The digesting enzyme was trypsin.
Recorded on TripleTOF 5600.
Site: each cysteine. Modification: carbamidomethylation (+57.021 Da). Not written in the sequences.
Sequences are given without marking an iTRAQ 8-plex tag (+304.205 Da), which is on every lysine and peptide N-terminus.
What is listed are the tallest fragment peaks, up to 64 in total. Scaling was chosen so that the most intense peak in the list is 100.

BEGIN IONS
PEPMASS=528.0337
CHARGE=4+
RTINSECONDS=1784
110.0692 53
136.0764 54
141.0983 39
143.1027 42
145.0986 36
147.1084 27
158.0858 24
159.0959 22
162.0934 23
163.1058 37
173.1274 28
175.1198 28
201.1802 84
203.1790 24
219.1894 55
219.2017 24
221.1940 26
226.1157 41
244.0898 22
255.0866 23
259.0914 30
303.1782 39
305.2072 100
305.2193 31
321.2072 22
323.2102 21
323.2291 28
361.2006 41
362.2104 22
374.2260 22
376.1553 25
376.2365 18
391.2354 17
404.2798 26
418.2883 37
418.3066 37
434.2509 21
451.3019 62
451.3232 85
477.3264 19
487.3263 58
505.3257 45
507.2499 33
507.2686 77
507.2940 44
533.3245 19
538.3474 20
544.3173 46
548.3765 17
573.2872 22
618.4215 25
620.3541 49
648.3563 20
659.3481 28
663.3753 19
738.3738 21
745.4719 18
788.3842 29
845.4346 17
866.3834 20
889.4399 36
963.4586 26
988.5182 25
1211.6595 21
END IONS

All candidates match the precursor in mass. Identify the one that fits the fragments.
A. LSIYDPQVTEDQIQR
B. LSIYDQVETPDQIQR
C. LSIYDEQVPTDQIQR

The peptide is LSIYDPQVTEDQIQR (A). b and y ions matched to peaks: 9 for A, 6 for B and 6 for C.

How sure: 99%
Fragment assignments:
136.0764: immonium Y
175.1198: y1
303.1782: y2
477.3264: a2
487.3263: b2-H2O
505.3257: b2
544.3173: y4
618.4215: b3
659.3481: y5
788.3842: y6
889.4399: y7
988.5182: y8